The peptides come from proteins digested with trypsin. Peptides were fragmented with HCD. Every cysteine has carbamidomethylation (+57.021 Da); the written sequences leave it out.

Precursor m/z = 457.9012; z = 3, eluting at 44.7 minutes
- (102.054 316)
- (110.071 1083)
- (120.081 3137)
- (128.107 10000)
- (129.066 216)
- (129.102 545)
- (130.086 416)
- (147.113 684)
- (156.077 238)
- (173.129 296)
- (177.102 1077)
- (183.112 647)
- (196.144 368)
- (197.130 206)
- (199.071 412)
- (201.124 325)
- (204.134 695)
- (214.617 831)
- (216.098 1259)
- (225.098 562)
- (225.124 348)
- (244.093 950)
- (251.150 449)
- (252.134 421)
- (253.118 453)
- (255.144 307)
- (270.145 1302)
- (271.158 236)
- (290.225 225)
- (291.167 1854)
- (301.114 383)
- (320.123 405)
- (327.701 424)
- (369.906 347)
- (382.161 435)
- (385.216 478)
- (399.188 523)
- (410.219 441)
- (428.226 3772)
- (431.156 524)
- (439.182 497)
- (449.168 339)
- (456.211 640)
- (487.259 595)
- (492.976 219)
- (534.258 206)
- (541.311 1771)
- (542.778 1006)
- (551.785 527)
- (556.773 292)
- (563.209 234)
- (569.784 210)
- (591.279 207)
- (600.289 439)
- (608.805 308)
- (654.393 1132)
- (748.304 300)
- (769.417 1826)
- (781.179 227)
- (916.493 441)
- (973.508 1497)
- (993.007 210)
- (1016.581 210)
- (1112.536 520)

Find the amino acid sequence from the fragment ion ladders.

For precursor m/z 457.9012 and charge 3+: neutral mass 1370.682 Da.

y series read C-terminus first; origin at water plus a proton (19.018):
y1 147.113: +128.095 = K
y2 204.134: +57.021 = G
y3 291.167: +87.033 = S
y4 428.226: +137.059 = H
y5 541.311: +113.085 = L/I
y6 654.393: +113.082 = L/I
y7 769.417: +115.024 = D
y8 916.493: +147.076 = F
y9 973.508: +57.015 = G
Remainder from the last y ion to MH+: 398.18 = a gap (residues unknown)

b ions, from the N-terminus, starting at a proton (1.007):
b? 270.145: +269.138 = a gap (residues unknown)
b? 399.188: +129.043 = E
b? 456.211: +57.023 = G

Together the steps give [269.138]EGFDLLHSGK, with each open stretch written as its mass. Any L could be I.

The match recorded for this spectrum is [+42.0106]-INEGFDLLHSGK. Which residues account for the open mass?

269.138 Da is [+42.0106]-IN, whose residues add up to 269.138.
Peptide mass: 1370.683 Da (calculated).

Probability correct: 99%
Peak annotations: 128.107 is a1, 428.226 is y4, 120.081 is imm F, 291.167 is y3, 769.417 is y7, 541.311 is y5, 973.508 is y9, 270.145 is b2, 216.098 is NE-CO internal, 654.393 is y6, 110.071 is imm H, 542.778 is y10-H2O²⁺, 244.093 is NE internal, 214.617 is y4²⁺, 204.134 is y2, 147.113 is y1, 456.211 is b4, 487.259 is y9²⁺, 225.098 is HS internal, 129.102 is y1-H2O, 551.785 is y10²⁺, 399.188 is b3, 439.182 is b4-NH3, 385.216 is y7²⁺, 253.118 is b2-NH3, 251.150 is LH internal, 410.219 is y4-H2O, 916.493 is y8, 600.289 is y11-NH3²⁺, 382.161 is b3-NH3, 327.701 is y6²⁺, 252.134 is b2-H2O, 130.086 is y1-NH3, 320.123 is GFD internal, 301.114 is NEG internal, 449.168 is EGFD internal, 102.054 is imm E, 608.805 is y11²⁺, 271.158 is y5²⁺